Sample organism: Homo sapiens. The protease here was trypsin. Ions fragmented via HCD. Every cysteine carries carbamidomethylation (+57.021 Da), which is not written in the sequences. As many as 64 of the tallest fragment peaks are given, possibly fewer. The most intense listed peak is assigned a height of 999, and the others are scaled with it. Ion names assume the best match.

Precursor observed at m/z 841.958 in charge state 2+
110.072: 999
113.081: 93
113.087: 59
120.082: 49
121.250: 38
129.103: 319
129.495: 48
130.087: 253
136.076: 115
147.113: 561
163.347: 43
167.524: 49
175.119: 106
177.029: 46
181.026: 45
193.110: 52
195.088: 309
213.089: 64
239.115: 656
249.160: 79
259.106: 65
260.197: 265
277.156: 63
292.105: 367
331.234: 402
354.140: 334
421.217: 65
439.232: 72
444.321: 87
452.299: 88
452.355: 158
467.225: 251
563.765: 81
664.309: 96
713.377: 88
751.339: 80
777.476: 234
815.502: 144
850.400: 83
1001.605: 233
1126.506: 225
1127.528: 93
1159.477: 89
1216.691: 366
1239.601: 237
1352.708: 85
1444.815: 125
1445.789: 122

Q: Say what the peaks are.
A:
y(1) +K: 147.113
y(2) +I: 260.197
y(3) +A: 331.234
y(4) +I: 444.321
y(8): 815.502
y(10) +SV: 1001.605
y(12) +SQ: 1216.691
y(14) +DI: 1444.815
b(2) +HT: 239.115
b(3) +D: 354.140
b(4) +I: 467.225
b(11): 1126.506
b(11)^2+: 563.765
b(12) +L: 1239.601
y(1)-18: 129.103
y(1)-17: 130.087
b(6)-18: 664.309
b(7)-18: 751.339
b(8)-18: 850.400
a(4): 439.232
int SNG: 259.106
Imm-H: 110.072

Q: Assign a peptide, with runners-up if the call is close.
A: HTDISQSVSNGLIAIK - 99%

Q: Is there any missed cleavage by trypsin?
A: No missed cleavages.

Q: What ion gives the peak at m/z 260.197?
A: Ion y(2) is the peak at m/z 260.197: the last 2 residues (IK), charge 1+.

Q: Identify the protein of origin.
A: Anaphase-promoting complex subunit 4 (ANAPC4, Q9UJX5), residues 604 to 619.

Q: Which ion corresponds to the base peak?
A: The signal at m/z 110.072 is annotated Imm-H: the immonium ion of histidine.